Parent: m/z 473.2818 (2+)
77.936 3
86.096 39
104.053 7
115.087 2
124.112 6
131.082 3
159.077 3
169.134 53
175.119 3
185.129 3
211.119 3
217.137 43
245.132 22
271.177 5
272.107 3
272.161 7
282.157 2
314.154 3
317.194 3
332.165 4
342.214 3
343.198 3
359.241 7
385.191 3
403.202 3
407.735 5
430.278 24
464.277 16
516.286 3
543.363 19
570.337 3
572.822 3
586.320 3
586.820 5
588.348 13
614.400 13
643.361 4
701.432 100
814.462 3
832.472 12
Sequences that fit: {"LMSALAARL": "99%"}
Precursor mass error: +1.4 ppm | Intensity explained: 76% | Bond coverage: 7 of 8 | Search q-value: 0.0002 | Organism: Homo sapiens | Observed mass: 944.549 Da | Stretches of unproven order: A7-R8
Fragment ions: 701.432 y7+, 217.137 a2+, 86.096 imm. L/I, 430.278 y4+, 245.132 b2+, 543.363 y5+, 464.277 p-H2O++, 614.400 y6+, 832.472 y8+, 359.241 y3+, 272.161 internal SAL, 104.053 imm. M, 271.177 y2-NH3+, 407.735 b8++, 332.165 b3+, 385.191 b4-H2O+, 516.286 b5+, 185.129 internal AL, 342.214 y3-NH3+, 403.202 b4+, 159.077 internal SA, 814.462 b8+, 131.082 internal SA-CO, 343.198 internal SALA, 314.154 b3-H2O+

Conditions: The sample originates from Homo sapiens. Conditions of this sample: run type: fraction series; strain: SK-N-MC expressing HLA-A*02:01; material: cells; health: Ewing sarcoma; treatment: interferon gamma; dose: 100 IU/mL; time: 24 h; extract: HLA class I peptides (bb7.2 immunoprecipitation); fraction: 4. The peptides were analyzed without enzymatic digestion. Fragment spectra were generated by HCD and measured on Orbitrap Fusion.